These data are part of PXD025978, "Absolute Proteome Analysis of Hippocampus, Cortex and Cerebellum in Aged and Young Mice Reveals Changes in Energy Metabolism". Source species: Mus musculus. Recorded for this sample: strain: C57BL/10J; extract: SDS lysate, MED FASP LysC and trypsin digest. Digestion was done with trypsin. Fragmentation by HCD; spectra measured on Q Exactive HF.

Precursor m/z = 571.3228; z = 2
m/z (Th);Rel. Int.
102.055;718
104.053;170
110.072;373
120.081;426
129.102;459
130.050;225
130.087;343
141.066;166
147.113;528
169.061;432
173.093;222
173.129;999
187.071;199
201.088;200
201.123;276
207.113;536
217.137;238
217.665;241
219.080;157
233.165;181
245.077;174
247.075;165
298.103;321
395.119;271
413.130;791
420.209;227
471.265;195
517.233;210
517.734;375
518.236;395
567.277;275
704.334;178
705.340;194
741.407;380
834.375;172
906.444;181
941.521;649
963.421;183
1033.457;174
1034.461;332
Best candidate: SISLYQRFK
Confidence in the match: 90%
Elemental formula: C53H84N14O14; Theoretical neutral mass: 1140.6291 Da; Precursor mass error: +1.7 ppm; Explained intensity: 33%; Bond coverage: 3 of 8; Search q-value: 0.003; Species: Mus musculus; Precursor neutral mass: 1140.631 Da
Peak identities:
y1+	147.113
y5+	741.407
y7+	941.521
y7++	471.265
b2+	201.123
y1-H2O+	129.102
y1-NH3+	130.087
a2+	173.129
F immonium	120.081
Another precursor seems to contribute: EGEDMIAEEHFGSEK (3+), giving b2+ 187.071, y4+ 420.209, y5+ 567.277, y6+ 704.334, y9+ 1033.457